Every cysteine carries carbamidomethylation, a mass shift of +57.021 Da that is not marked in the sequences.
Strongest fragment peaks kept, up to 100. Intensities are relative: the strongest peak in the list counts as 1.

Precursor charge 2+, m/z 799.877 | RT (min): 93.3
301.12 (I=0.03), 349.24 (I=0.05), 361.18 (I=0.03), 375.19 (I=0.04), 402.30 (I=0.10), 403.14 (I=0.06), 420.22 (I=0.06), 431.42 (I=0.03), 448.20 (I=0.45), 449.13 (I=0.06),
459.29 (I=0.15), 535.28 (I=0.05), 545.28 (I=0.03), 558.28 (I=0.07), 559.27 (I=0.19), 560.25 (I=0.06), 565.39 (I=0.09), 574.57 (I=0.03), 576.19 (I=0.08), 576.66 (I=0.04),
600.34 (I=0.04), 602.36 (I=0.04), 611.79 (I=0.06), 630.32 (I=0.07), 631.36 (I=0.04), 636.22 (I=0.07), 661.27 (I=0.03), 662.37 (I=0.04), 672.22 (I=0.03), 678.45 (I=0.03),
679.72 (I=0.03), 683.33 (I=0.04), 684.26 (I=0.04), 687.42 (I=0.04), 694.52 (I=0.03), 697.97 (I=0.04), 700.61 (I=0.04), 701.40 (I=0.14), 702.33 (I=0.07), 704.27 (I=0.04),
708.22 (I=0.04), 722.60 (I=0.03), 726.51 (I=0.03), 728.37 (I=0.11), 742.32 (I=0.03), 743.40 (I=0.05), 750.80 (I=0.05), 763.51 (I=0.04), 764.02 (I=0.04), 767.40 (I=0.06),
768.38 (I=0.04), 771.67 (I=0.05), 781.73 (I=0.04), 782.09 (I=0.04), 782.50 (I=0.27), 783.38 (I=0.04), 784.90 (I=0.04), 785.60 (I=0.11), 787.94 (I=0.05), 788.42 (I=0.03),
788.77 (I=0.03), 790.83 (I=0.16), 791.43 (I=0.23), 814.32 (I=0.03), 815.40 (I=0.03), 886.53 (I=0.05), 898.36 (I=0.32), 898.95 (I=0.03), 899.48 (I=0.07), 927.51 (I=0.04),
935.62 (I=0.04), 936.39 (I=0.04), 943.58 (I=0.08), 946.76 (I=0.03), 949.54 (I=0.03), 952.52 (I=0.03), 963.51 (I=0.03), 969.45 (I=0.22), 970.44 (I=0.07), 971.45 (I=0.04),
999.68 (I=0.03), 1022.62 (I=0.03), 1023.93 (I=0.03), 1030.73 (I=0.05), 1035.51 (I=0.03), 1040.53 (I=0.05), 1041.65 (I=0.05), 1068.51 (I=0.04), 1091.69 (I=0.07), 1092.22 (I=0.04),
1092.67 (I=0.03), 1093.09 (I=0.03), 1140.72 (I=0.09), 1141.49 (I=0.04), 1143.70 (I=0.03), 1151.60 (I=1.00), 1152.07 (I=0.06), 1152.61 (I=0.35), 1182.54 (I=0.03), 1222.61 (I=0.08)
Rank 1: GGDFAPGVTFDSVMAK
Confidence: high, 99%
Modifications: none; Calculated mass: 1597.7446 Da; Explained intensity: 33%; Backbone bonds with an ion: 7 of 15; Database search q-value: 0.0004; Precursor neutral mass: 1597.739 Da; Order not fixed by the main ion series: G1-F4, T9-F10, S12-K16
Interpreted peaks: 420.22 = a5+; 448.20 = b5+ or y4+; 535.28 = y5+; 545.28 = b6+; 576.19 = y11++; 602.36 = b7+; 683.33 = b8-H2O+; 701.40 = b8+; 702.33 = b8+ isotope; 790.83 = precursor-H2O++; 898.36 = y8+; 949.54 = b10+; 1151.60 = y11+; 1222.61 = y12+

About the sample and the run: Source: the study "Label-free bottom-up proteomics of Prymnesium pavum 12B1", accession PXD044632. Organism: Prymnesium parvum. The sample: strain: 12B1; material: lyophilized cell pellet; extract: tryptic peptides (urea/SDS lysate). Digestion was done with trypsin. Instrument and fragmentation method: Orbitrap Fusion, CID. Fragment masses are of low resolution, good to about 0.5 m/z.